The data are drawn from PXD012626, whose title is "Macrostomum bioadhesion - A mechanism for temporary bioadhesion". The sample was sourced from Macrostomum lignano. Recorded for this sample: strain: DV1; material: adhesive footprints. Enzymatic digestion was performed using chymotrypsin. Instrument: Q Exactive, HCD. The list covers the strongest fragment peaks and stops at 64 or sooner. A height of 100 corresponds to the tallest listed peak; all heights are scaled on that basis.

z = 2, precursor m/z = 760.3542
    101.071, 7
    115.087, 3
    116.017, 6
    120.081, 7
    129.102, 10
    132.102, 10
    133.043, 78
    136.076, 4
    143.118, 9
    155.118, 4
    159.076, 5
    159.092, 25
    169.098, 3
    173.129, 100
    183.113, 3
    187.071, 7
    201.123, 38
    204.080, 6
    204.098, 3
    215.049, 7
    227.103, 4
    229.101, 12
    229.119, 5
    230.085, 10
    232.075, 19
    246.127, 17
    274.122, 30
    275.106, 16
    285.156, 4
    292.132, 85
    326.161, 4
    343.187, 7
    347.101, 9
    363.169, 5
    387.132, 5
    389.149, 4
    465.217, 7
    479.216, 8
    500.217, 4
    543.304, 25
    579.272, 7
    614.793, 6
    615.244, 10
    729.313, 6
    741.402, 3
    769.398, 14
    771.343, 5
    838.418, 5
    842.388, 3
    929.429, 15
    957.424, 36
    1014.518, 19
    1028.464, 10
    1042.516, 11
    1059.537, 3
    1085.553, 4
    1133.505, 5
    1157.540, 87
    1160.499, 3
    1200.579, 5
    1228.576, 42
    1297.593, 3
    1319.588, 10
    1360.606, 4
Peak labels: 132.102 y1 | 292.132 y2 | 363.169 y3 | 1133.505 y9 | 1319.588 y10 | 201.123 b2 | 543.304 b4 | 769.398 b6 | 929.429 b7 | 465.217 b7^2 | 1042.516 b8 | 1157.540 b9 | 579.272 b9^2 | 1228.576 b10 | 614.793 b10^2 | 274.122 y2-H2O | 183.113 b2-H2O | 173.129 a2 | 741.402 a6 | 1014.518 a8 | 1200.579 a10 | 159.076 int DA-CO | 187.071 int DA | 204.080 int AC(cam)-CO | 227.103 int PE | 229.119 int ID | 232.075 int AC(cam) | 343.187 int WR | 347.101 int DAC(cam) | 387.132 int PEC(cam) | 389.149 int C(cam)ID | 500.217 int PEC(cam)I | 615.244 int PEC(cam)ID | 133.043 Imm-C(cam) | 159.092 Imm-W
ID: TVWRPEC(cam)IDAC(cam)L [firm]
Modifications: carbamidomethylation on C7 and carbamidomethylation on C11; Formula: C65H102N18O20S2; Precursor error: -1.4 ppm; Matched intensity: 77%